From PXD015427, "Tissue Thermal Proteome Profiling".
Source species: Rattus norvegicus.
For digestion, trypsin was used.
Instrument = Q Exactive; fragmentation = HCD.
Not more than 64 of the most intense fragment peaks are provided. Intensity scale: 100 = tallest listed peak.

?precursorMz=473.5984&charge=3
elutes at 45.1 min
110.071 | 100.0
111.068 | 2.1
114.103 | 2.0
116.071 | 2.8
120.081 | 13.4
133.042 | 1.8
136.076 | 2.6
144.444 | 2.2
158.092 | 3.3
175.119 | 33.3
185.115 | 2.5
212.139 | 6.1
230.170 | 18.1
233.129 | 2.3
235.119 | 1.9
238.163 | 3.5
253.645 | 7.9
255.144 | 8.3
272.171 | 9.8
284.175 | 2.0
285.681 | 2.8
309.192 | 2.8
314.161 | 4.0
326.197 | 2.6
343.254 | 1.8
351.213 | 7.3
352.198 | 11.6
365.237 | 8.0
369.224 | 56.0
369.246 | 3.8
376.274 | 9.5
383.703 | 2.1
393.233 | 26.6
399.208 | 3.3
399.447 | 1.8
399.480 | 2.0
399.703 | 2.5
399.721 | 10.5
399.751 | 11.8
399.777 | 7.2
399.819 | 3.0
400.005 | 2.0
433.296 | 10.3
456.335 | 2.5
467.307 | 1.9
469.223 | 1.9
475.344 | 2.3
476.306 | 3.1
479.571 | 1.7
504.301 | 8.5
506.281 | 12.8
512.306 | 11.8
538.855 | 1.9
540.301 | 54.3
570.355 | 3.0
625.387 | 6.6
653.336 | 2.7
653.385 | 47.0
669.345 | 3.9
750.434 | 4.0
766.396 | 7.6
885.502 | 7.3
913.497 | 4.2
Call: (+229.16)-YFLPYHPPR, firm
Modifications: a TMT 6/10/11-plex tag on the N-terminus; Bonds covered: 8 of 8
Labelled peaks: 110.071 [immonium H], 120.081 [immonium F], 136.076 [immonium Y], 158.092 [y1-NH3], 175.119 [y1], 185.115 [y3²⁺], 230.170 [cleaved tag], 235.119 [int HP], 253.645 [y4²⁺], 255.144 [y2-NH3], 272.171 [y2], 351.213 [y3-H2O], 352.198 [y3-NH3], 365.237 [a1], 369.224 [y3], 383.703 [y6²⁺], 393.233 [b1], 506.281 [y4], 512.306 [a2], 540.301 [b2], 625.387 [a3], 653.385 [b3], 669.345 [y5], 750.434 [b4], 766.396 [y6], 885.502 [a5], 913.497 [b5]